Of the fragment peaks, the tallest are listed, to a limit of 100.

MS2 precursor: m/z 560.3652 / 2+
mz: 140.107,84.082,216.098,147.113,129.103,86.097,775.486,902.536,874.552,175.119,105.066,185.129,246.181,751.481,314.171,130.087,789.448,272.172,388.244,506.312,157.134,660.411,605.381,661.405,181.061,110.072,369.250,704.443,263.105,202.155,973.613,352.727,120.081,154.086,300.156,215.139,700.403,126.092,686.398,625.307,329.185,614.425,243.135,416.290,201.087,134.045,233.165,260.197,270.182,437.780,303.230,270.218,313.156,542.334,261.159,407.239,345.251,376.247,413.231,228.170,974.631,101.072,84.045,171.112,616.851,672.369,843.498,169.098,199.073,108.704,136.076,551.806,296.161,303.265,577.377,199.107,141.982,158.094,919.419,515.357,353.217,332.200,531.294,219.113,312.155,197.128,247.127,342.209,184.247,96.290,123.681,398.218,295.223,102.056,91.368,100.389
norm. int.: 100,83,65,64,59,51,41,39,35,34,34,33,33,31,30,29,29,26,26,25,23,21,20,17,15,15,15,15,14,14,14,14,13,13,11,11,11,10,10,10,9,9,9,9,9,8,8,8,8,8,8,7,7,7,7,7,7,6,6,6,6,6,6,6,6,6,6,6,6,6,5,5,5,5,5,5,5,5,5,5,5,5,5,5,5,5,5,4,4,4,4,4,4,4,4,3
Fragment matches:
ion	m/z
imm. K-17	84.082
imm. H	110.072
y1-18	129.103
y1-17	130.087
y1	147.113
a1	157.134
y2-18	228.170
y2	246.181
internal VVA	270.182
y3	345.251
b5^2+	352.727
b2	369.250
y7^2+	376.247
b6^2+	388.244
internal HVVA	407.239
y4	416.290
b7^2+	437.780
b3	506.312
y5	515.357
b4	605.381
y6	614.425
b5	704.443
y7	751.481
b6	775.486
b7	874.552
b8	973.613
Putative peptide: K[Propionyl]K[Propionyl]HVVAVVK
Confidence in the match: 0.80
Runners-up: [Propionyl]-KK[Propionyl]HVVAVVK, 0.10
The site of the modification is ambiguous.
Protein match: DDB1- and CUL4-associated factor 13 (DCAF13, Q9NV06); Position in protein: 437-445; Species: Homo sapiens; Neutral mass: 1118.716 Da

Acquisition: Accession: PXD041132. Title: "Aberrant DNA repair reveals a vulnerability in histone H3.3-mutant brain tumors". Sampled organism(s): Homo sapiens. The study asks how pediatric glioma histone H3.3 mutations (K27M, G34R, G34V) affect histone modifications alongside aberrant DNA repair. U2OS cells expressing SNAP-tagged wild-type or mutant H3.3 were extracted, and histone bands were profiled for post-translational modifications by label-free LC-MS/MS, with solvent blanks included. Sample details: strain: U2OS; material: cells (histone gel bands from total extract). The proteins underwent trypsin digestion. Fragment spectra were generated by HCD and measured on Q Exactive HF.